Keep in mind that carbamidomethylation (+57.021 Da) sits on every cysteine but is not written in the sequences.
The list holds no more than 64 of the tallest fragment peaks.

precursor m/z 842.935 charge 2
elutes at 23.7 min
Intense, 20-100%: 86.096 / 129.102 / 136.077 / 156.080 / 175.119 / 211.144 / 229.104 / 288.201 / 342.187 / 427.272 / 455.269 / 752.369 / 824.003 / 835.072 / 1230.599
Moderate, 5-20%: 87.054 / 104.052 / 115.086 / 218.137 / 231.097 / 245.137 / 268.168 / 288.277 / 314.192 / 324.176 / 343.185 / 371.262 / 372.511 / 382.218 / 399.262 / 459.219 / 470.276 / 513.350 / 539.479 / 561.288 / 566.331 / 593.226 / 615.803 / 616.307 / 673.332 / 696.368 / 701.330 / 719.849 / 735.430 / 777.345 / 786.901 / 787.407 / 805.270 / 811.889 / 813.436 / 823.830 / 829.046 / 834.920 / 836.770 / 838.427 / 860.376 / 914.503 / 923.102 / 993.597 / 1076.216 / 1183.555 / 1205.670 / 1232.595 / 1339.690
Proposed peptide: LPMIPGSNSLYYTTK (high, 90%)
Bond coverage: 4 of 14
Identified fragments: 1230.599 -> y11; 615.803 -> y11++; 211.144 -> b2; 342.187 -> b3; 455.269 -> b4; 696.368 -> b7; 129.102 -> y1-H2O; 324.176 -> b3-H2O; 314.192 -> a3; 427.272 -> a4; 86.096 -> imm L/I; 87.054 -> imm N; 104.052 -> imm M; 136.077 -> imm Y; 616.307 -> y11++ M+1

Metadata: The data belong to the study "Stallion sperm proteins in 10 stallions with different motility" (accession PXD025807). This sample is of Equus caballus origin. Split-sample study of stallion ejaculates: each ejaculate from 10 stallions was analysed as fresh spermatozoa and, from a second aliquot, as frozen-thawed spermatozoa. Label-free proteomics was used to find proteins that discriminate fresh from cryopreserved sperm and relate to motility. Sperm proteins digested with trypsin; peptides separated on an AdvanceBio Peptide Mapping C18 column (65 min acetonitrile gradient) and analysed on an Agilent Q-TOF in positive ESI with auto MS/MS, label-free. The sample: material: spermatozoa; method: reversed-phase UHPLC, positive ESI, Q-TOF, auto MS/MS, label-free. The digesting enzyme was trypsin. Fragmentation type: CID.